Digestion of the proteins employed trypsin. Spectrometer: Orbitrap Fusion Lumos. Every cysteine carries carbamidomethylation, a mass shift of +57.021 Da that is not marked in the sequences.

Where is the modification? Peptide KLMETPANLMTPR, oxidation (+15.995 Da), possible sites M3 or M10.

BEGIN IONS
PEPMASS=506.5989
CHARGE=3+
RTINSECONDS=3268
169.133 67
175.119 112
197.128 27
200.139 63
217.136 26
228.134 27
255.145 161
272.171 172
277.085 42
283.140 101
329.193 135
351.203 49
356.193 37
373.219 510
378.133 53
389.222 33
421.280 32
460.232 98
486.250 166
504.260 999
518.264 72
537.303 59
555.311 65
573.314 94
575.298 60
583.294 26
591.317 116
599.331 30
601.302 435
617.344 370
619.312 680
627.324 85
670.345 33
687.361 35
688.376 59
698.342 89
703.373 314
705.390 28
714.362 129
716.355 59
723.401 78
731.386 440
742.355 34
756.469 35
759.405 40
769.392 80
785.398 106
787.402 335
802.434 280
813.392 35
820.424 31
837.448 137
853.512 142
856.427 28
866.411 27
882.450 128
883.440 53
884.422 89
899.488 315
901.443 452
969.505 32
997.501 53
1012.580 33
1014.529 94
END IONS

Site: M3. Peptide: KLM[+15.9949]ETPANLMTPR. The ions y4 at 504.260, b5 at 619.312 and b8 at 901.443 fit M3 and not M10.

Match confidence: 99%
Peak identities:
| m/z | ion |
|---|---|
| 175.12 | y1 |
| 272.17 | y2 |
| 373.22 | y3 |
| 504.26 | y4 |
| 617.34 | y5 |
| 731.39 | y6 |
| 389.22 | b3 |
| 518.26 | b4 |
| 619.31 | b5 |
| 787.40 | b7 |
| 901.44 | b8 |
| 1014.53 | b9 |
| 255.15 | y2-NH3 |
| 356.19 | y3-NH3 |
| 486.25 | y4-H2O |
| 599.33 | y5-H2O |
| 714.36 | y6-NH3 |
| 785.40 | y7-NH3 |
| 882.45 | y8-NH3 |
| 555.31 | b5-CH4SO |
| 601.30 | b5-H2O |
| 723.40 | b7-CH4SO |
| 769.39 | b7-H2O |
| 837.45 | b8-CH4SO |
| 883.44 | b8-H2O |
| 884.42 | b8-NH3 |
| 997.50 | b9-NH3 |
| 591.32 | a5 |
| 759.41 | a7 |
| 200.14 | int NL-CO |
| 228.13 | int NL |
| 277.09 | int M[+15.9949]E |
| 283.14 | int PAN |
| 378.13 | int M[+15.9949]ET |